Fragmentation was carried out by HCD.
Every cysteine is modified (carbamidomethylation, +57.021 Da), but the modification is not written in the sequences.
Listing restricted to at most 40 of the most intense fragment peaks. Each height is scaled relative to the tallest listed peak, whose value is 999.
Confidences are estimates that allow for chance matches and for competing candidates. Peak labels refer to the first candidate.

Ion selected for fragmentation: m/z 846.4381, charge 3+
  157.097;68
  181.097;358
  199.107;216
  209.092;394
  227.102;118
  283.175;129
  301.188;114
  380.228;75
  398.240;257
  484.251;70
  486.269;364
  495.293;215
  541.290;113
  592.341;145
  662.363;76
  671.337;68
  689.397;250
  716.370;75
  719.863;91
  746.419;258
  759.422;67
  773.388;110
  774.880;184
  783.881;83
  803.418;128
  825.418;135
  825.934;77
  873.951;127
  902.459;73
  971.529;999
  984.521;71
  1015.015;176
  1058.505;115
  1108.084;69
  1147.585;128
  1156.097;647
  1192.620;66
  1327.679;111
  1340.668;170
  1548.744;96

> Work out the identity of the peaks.
| m/z | ion |
|---|---|
| 971.529 | y10 |
| 1156.097 | y24²⁺ |
| 209.092 | b2-H2O |
| 486.269 | y10²⁺ |
| 746.419 | y8 |
| 398.240 | y4 |
| 689.397 | y7 |
| 199.107 | a2 |
| 495.293 | y5 |
| 774.880 | b16-H2O²⁺ |
| 1015.015 | y21²⁺ |
| 592.341 | y6 |
| 825.418 | y17²⁺ |
| 283.175 | y3-H2O |
| 803.418 | y25³⁺ |
| 1147.585 | y24-NH3²⁺ |
| 873.951 | y18²⁺ |
| 227.102 | b2 |
| 301.188 | y3 |
| 1327.679 | y14 |
| 773.388 | b8-H2O |
| 1548.744 | b16-H2O |
| 719.863 | b15²⁺ |
| 783.881 | b16²⁺ |
| 380.228 | y4-H2O |
| 716.370 | b7-H2O |
| 902.459 | y19²⁺ |
| 484.251 | b10-H2O²⁺ |
| 1192.620 | b12-H2O |

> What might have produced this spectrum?
(+42.01)-SPPGKPQGPPPQGGNQPQGPPPPPGK
Posterior probability: 0.99
Next best: n/a